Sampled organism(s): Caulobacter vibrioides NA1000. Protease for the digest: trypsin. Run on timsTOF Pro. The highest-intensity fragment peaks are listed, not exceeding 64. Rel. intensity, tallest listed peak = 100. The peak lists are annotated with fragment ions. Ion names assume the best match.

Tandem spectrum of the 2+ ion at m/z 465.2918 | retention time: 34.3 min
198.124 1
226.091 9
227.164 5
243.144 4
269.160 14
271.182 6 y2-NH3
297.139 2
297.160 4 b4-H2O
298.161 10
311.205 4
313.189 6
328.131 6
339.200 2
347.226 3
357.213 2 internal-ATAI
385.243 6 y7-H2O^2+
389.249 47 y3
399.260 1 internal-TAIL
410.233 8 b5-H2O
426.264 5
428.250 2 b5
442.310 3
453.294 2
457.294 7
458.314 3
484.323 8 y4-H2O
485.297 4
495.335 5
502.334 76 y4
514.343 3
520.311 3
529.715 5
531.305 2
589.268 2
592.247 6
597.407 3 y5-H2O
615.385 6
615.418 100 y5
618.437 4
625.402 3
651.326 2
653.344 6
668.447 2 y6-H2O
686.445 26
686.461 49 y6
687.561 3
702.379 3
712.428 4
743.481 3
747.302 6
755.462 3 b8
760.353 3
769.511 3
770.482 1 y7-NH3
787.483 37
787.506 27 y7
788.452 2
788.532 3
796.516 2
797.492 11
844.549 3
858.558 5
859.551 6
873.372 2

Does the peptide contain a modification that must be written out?
No, there is none to report.

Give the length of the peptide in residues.
Peptide length = 9 residues.

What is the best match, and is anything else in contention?
AATAILTLR, secure, 99%

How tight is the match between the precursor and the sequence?
The m/z calculates to 465.2926, so the error is -1.6 ppm.

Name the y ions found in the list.
y3, y4, y5, y6 and y7.

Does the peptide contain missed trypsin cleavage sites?
Count: 0.

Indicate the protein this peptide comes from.
Nickel-cobalt-cadmium resistance protein NccB (CCNA_02807, A0A0H3CAR8), residues 304 to 312.